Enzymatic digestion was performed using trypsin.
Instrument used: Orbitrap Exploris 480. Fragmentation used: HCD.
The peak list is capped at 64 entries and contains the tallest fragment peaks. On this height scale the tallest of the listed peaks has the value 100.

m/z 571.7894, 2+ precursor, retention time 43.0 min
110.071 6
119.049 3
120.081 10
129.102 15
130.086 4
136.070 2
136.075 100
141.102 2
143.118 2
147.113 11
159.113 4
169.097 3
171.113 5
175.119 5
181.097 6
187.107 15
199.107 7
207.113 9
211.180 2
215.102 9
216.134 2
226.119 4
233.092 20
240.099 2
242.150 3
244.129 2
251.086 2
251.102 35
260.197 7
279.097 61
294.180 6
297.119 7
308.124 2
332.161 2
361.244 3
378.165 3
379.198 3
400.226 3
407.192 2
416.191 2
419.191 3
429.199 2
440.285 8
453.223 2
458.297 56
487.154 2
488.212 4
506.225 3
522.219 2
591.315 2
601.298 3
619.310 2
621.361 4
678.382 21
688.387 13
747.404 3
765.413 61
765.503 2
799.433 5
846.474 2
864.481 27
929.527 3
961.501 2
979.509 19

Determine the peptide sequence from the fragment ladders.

The precursor appears at m/z 571.7894 with charge 2+; its neutral mass is 1141.564 Da.

The y series is read from the C-terminus and starts from water plus a proton (19.018):
y1 147.113: +128.095 = K
y2 260.197: +113.084 = L/I
y3 361.244: +101.047 = T
y4 458.297: +97.053 = P
y5 621.361: +163.064 = Y
y6 678.382: +57.021 = G
y7 765.413: +87.031 = S
y8 864.481: +99.068 = V
y9 979.509: +115.028 = D
Going from the last y ion to the whole peptide (MH+): 163.06 = Y

b ladder (N-terminus first), start = proton (1.007):
b2 279.097: +278.090 = a gap that could be D + Y, or F + M, or M + M(+15.99)
b3 378.165: +99.068 = V
b5 522.219: +144.054 = a gap that could be G + S

matched_peptide = YDVSGYPTIK; calculated_mass = 1141.566 Da. Telling L from I takes more than these masses.

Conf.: secure, 99%
Peaks accounted for: 147.113 = y1; 260.197 = y2; 361.244 = y3; 458.297 = y4; 621.361 = y5; 678.382 = y6; 765.413 = y7; 864.481 = y8; 979.509 = y9; 279.097 = b2; 378.165 = b3; 522.219 = b5; 129.102 = y1-H2O; 130.086 = y1-NH3; 440.285 = y4-H2O; 747.404 = y7-H2O; 846.474 = y8-H2O; 961.501 = y9-H2O; 251.102 = a2; 159.113 = internal VS-CO; 169.097 = internal VS-H2O; 171.113 = internal PT-CO; 181.097 = internal PT-H2O; 187.107 = internal VS; 199.107 = internal PT; 215.102 = internal DV; 226.119 = internal VSG-H2O; 244.129 = internal VSG; 308.124 = internal SGY; 407.192 = internal VSGY; 419.191 = internal GYPT; 136.075 = imm Y